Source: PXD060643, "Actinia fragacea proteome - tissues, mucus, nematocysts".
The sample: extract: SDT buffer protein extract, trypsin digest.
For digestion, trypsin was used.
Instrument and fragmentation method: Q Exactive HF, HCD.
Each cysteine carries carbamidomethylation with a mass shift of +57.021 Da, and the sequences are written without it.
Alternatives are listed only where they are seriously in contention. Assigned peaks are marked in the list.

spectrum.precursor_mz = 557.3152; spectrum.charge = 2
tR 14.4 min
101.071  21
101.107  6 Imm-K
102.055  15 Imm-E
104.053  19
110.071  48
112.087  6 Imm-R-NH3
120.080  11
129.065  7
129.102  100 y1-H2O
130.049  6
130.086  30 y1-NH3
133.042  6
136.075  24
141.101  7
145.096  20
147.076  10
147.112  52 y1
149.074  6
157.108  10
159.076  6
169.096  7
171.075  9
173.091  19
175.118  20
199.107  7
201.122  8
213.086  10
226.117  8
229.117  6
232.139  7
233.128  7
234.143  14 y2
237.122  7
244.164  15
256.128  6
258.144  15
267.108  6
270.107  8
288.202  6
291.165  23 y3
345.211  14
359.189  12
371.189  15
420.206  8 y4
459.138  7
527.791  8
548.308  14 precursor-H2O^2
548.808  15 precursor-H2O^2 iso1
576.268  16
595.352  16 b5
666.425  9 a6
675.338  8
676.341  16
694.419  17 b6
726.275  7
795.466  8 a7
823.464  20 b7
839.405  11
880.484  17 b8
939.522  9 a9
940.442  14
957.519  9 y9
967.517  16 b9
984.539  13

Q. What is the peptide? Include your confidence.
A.
1. RPLEVVEGSK - 99%

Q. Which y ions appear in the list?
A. y1, y2, y3, y4 and y9.